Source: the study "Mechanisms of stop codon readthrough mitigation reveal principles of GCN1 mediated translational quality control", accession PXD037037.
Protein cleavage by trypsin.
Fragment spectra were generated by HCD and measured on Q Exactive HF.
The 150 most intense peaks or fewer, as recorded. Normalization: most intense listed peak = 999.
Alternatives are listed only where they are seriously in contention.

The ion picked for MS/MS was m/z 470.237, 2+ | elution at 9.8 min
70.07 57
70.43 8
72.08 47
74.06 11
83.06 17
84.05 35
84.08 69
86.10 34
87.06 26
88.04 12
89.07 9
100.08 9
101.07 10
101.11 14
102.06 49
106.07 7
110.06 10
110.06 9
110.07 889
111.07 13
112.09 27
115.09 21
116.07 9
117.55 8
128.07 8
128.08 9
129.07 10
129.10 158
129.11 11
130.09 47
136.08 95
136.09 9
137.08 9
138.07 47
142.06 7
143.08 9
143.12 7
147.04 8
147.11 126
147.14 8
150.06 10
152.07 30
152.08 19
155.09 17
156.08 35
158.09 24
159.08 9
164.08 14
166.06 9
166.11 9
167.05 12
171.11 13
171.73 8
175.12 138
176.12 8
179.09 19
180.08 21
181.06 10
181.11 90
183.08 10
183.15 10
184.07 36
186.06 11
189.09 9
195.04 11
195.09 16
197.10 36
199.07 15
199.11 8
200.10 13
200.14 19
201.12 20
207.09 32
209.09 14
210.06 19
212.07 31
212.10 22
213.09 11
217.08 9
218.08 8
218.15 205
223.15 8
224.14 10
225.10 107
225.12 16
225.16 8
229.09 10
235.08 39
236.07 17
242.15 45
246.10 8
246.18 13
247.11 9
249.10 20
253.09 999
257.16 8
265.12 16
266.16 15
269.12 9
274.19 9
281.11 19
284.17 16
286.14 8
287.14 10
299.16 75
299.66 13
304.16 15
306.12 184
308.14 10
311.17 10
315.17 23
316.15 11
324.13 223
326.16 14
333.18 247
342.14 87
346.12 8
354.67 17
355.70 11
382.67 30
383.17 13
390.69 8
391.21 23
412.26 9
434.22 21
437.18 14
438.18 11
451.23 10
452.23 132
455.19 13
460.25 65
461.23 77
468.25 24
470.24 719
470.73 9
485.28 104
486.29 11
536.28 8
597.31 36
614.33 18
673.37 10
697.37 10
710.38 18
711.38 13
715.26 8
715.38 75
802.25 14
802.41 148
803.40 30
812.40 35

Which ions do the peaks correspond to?
175.12 → y1 +R
274.19 → y2 +V
485.28 → y4 +PN
614.33 → y5 +E
715.38 → y6 +T
802.41 → y7 +S
225.10 → b2 +HS
455.19 → b4 +TE
158.09 → y1-NH3
257.16 → y2-NH3
468.25 → y4-NH3
697.37 → y6-H2O
207.09 → b2-H2O
308.14 → b3-H2O
437.18 → b4-H2O
197.10 → a2
461.23 → prec-H2O++
470.24 → prec++
311.17 → int(PNV)
70.07 → imm P
72.08 → imm V
74.06 → imm T
84.05 → imm E-H2O
87.06 → imm N
102.06 → imm E
110.07 → imm H
112.09 → imm R-NH3
129.11 → imm R
111.07 → imm H M+1
176.12 → y1 M+1
486.29 → y4 M+1
803.40 → y7 M+1

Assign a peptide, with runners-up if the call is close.
HSTEPNVR
Posterior probability: 0.99